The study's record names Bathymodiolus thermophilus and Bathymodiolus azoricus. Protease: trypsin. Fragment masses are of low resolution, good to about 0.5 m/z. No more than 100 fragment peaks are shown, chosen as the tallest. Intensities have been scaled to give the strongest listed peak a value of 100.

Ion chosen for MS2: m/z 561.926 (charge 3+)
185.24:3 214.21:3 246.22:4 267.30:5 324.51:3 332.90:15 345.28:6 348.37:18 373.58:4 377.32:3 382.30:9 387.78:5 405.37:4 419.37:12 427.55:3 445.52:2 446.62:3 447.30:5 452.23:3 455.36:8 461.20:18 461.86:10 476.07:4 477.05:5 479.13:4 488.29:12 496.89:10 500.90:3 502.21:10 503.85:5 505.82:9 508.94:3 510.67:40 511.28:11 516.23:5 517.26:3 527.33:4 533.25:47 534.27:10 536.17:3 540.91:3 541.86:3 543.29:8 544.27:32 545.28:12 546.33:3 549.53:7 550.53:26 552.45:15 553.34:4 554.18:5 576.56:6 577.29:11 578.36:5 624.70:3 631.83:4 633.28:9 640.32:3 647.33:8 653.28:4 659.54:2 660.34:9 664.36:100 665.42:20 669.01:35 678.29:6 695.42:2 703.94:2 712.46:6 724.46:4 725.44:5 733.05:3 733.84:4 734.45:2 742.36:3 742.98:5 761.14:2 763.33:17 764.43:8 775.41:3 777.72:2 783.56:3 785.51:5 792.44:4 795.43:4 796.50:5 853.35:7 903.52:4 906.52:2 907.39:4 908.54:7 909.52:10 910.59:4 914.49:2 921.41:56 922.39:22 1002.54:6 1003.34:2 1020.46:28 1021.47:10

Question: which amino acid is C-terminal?
Lysine, symbol K.

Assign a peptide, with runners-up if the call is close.
LSGFGDTNEVMNASNK
Conf.: 99%

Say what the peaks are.
332.90: y6++; 382.30: y7++; 419.37: y4; 461.20: b9++; 510.67: b10++; 533.25: y5; 534.27: y5 isotope; 577.29: b6; 578.36: b6 isotope; 633.28: b12++; 640.32: y12++; 647.33: y6-NH3; 664.36: y6; 665.42: y6 isotope; 669.01: b13++; 678.29: b7; 742.36: y14++; 763.33: y7; 764.43: y7 isotope; 792.44: b8; 921.41: b9; 922.39: b9 isotope; 1020.46: b10; 1021.47: b10 isotope

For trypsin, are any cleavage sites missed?
It has none.

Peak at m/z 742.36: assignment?
The identity of the m/z 742.36 peak is y14++: the last 14 residues (GFGDTNEVMNASNK), charge 2+.

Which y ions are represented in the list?
y4, y5, y6, y7, y12 and y14.

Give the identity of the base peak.
The annotation at m/z 664.36 is y6, which stands for the last 6 residues (MNASNK), charge 1+.